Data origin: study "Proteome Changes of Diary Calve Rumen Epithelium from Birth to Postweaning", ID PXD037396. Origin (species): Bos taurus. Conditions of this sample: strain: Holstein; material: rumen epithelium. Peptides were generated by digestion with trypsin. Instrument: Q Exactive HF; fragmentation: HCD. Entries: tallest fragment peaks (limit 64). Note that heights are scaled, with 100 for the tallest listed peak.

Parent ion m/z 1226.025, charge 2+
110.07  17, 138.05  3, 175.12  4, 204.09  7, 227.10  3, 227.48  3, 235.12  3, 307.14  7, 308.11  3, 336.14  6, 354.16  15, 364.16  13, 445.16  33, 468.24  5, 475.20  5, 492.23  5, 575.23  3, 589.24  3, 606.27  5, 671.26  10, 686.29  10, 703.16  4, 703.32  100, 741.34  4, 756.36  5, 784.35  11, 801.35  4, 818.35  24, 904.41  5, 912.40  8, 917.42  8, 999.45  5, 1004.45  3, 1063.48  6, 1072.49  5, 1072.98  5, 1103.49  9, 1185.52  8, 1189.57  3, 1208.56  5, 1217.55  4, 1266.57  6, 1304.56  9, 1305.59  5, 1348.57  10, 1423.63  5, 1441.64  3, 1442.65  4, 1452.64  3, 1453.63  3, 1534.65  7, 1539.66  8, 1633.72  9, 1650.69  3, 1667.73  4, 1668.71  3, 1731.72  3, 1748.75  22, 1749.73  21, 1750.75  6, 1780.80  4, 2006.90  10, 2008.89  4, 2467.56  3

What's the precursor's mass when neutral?
2450.035 Da, the result of (m/z minus 1.00728) times 2.

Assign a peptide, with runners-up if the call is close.
  FC(cam)HPELQSGEYWVDPNQGC(cam)K (very strong)

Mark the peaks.
110.07 imm(H)
227.10 internal PE
235.12 internal HP
307.14 y2
308.11 b2
364.16 y3
445.16 b3
468.24 internal PELQ
475.20 y4-NH3
492.23 y4
589.24 y5-NH3
606.27 y5
671.26 b5
686.29 y6-NH3
703.32 y6
784.35 b6
818.35 y7
912.40 b7
917.42 y8
999.45 b8
1063.48 y18-H2O²⁺
1072.49 y18²⁺
1072.98 b18²⁺
1103.49 y9
1185.52 b10
1266.57 y10
1348.57 b11
1452.64 y12
1453.63 y12 isotope
1534.65 b12
1539.66 y13
1633.72 b13
1650.69 y14-NH3
1667.73 y14
1731.72 b14-NH3
1748.75 b14
1780.80 y15
2006.90 y17

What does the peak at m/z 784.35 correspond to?
Peak at m/z 784.35, assigned b6: the first 6 residues (FCHPEL), charge 1+.

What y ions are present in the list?
y2, y3, y4, y5, y6, y7, y8, y9, y10, y12, y13, y14, y15, y17 and y18.

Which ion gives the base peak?
For m/z 703.32, the assignment is y6: the last 6 residues (PNQGCK), charge 1+.